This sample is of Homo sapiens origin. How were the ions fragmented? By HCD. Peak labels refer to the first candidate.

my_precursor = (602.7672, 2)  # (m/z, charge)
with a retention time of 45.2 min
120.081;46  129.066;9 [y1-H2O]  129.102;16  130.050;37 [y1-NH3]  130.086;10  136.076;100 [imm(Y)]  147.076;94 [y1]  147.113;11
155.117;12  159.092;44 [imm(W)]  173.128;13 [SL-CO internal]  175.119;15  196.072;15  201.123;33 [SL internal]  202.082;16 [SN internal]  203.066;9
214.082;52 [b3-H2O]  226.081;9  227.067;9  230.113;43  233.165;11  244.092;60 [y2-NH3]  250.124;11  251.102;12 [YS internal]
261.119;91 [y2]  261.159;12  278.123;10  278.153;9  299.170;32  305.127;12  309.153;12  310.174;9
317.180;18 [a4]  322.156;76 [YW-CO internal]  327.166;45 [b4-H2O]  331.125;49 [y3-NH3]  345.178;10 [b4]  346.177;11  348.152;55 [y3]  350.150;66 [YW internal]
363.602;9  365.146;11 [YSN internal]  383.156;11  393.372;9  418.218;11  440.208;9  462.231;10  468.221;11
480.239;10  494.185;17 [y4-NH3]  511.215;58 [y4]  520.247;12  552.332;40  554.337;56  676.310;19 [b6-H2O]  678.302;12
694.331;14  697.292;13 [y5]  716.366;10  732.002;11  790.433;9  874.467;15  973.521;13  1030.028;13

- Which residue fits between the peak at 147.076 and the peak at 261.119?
  Peak-to-peak difference 114.043; matches asparagine (N), residue mass 114.043.

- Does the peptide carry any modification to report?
  No, nothing to report.

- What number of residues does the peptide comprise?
  Length: 10 residues.

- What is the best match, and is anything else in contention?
  GSSLYWYSNQ [high]

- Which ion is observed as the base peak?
  m/z 136.076 = imm(Y); the immonium ion of tyrosine.

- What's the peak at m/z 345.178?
  The ion observed at m/z 345.178 is b4. It represents the first 4 residues (GSSL), charge 1+.

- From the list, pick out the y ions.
  y1, y2, y3, y4 and y5.

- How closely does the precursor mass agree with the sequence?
  Computed m/z 602.7671, giving +0.2 ppm error.